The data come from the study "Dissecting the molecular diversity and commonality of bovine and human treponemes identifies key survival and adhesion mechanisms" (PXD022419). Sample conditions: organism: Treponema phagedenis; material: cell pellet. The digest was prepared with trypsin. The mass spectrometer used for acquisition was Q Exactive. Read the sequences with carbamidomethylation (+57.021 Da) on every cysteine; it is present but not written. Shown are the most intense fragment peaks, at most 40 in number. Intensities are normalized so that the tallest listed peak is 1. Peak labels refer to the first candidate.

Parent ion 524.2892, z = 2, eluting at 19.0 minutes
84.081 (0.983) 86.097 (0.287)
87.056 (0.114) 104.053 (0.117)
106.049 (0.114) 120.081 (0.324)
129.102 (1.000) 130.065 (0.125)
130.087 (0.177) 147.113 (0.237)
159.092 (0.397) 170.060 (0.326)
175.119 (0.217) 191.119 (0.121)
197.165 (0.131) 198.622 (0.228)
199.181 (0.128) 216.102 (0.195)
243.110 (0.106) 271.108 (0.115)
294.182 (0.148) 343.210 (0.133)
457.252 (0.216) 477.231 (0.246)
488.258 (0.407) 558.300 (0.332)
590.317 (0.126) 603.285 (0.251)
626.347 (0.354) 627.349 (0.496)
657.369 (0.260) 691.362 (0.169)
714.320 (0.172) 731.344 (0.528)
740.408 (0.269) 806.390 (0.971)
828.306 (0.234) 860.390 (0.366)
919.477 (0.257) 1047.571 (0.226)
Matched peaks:
147.11  y1
477.23  y5
590.32  y6
691.36  y7
806.39  y8
919.48  y9
129.10  y1-H2O
130.09  y1-NH3
1047.57  p
84.08  immonium K-NH3
86.10  immonium L/I
Proposed peptides:
#1 KIDTLSGGEK (0.90)
#2 KLSELSGGEK (0.05)
The evidence is split between these peptides.
Modifications: none | Formula: C44H78N12O17 | Monoisotopic mass: 1046.5608 Da | Intensity explained: 40% | Backbone bonds with an ion: 6 of 9 | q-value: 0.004 | Protein: ABC transporter ATP-binding protein (FUT82_04120, A0A0B7GWX4) | Neutral mass: 1046.564 Da
Probably mixed in: WEQDGQQR (2+, m/z 523.74): y1 175.12, y4 488.26, y5 603.29, y6 731.34, y7 860.39